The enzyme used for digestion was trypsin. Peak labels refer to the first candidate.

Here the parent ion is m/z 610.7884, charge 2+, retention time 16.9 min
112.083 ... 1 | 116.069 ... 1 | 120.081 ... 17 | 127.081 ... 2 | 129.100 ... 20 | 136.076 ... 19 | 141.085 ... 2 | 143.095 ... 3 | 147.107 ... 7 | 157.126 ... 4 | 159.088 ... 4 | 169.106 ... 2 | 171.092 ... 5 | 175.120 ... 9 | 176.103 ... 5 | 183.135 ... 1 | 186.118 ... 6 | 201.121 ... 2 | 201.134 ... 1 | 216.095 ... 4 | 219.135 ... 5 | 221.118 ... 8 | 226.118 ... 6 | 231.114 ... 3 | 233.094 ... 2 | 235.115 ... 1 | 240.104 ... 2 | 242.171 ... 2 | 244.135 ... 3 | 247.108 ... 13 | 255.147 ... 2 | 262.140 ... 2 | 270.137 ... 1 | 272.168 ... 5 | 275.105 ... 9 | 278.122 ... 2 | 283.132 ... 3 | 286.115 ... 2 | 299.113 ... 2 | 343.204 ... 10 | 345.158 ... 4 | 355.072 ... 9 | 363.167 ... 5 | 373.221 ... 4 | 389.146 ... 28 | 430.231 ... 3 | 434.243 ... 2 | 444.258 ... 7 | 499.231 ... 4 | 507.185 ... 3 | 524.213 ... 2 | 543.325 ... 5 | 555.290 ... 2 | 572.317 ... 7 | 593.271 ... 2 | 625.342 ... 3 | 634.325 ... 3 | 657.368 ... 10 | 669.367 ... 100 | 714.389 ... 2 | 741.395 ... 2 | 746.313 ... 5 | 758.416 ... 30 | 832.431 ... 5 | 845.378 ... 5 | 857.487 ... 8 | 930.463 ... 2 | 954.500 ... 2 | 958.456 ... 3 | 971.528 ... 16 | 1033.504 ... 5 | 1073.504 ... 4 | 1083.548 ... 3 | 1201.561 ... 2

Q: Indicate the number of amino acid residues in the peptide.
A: It contains 10 residues.

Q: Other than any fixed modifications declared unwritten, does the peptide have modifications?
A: Modified: yes (cyclisation to pyroglutamate on the N-terminus).

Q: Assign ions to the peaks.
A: 175.120: y1 +R, 444.258: y4 +TPA, 572.317: y5 +Q, 669.367: y6 +P, 832.431: y7 +Y, 275.105: b2 +(pyro)-QY, 389.146: b3 +N, 555.290: y5-NH3, 247.108: a2, 226.118: PQ internal, 136.076: immonium Y

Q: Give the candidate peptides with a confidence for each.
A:
1. (pyro)-QYNYPQTPAR - 0.98

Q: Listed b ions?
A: b2 and b3.

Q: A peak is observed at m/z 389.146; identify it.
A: That peak, m/z 389.146, is b3: the first 3 residues (QYN), charge 1+.